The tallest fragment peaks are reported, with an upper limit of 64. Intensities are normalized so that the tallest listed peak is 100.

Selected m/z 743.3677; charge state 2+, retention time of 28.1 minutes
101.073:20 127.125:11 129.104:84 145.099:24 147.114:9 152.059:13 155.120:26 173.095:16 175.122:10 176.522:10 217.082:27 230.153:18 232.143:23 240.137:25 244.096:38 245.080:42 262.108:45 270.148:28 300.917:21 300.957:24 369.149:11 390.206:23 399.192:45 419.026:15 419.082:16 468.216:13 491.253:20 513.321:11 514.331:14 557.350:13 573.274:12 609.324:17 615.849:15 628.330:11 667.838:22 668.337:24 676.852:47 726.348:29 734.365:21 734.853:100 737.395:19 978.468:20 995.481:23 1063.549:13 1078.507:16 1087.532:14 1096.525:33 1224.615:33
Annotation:
m/z 262.108: y2
m/z 390.206: y3
m/z 491.253: y4
m/z 1087.532: y9
m/z 155.120: b1
m/z 270.148: b2
m/z 399.192: b3
m/z 609.324: b5
m/z 737.395: b6
m/z 995.481: b8
m/z 1096.525: b9
m/z 1224.615: b10
m/z 676.852: b11^2+
m/z 244.096: y2-18
m/z 245.080: y2-17
m/z 978.468: b8-17
m/z 1078.507: b9-18
m/z 667.838: b11-18^2+
m/z 668.337: b11-17^2+
m/z 127.125: a1
m/z 734.365: parent-18^2+
m/z 734.853: parent-17^2+
m/z 230.153: TK internal
m/z 101.073: immonium Q
Best hit: [Delta:H(2)C(2)]-KDEPIQEETKQD
Estimated confidence: uncertain, 45%
Other candidates: nothing close
Observed mass: 1484.721 Da

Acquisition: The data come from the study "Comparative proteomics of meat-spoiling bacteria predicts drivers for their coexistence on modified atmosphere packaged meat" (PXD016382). Sample details: material: bacterial cells; medium: meat simulation medium; time: exponential growth phase. Cleaved with trypsin. Run on Q Exactive HF-X, fragmented with HCD.